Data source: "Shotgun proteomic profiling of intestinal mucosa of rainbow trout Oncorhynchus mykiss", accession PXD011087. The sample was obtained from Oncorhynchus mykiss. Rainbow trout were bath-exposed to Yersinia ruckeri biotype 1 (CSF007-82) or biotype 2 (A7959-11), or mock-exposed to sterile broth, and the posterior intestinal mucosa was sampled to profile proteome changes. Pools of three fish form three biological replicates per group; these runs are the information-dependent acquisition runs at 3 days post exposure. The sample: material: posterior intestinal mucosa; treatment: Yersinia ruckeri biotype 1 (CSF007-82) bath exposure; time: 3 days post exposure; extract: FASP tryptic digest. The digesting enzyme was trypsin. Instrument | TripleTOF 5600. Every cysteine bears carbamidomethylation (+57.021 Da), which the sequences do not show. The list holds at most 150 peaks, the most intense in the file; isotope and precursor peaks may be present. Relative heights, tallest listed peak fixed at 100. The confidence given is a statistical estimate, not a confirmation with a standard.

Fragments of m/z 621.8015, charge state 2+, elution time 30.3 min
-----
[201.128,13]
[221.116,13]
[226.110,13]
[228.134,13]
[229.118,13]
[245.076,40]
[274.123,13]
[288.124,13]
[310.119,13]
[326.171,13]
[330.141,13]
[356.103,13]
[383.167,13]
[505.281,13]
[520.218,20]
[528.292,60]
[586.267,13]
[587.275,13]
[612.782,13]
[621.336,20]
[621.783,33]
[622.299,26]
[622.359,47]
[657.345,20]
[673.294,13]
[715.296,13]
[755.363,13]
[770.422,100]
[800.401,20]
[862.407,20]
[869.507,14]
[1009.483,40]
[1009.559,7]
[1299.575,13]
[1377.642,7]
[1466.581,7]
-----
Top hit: DEEVLEPQQR (fairly confident, 90%)
Mods: none
Elemental formula: C51H83N15O21
Calculated mass: 1241.5888 Da
Error: -0.3 ppm
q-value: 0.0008
Stretches of unproven order: D1-E2, E3-V4, P7-R10
Labelled peaks: 245.076: b2, 356.103: b3-H2O, 528.292: y4, 586.267: b5, 770.422: y6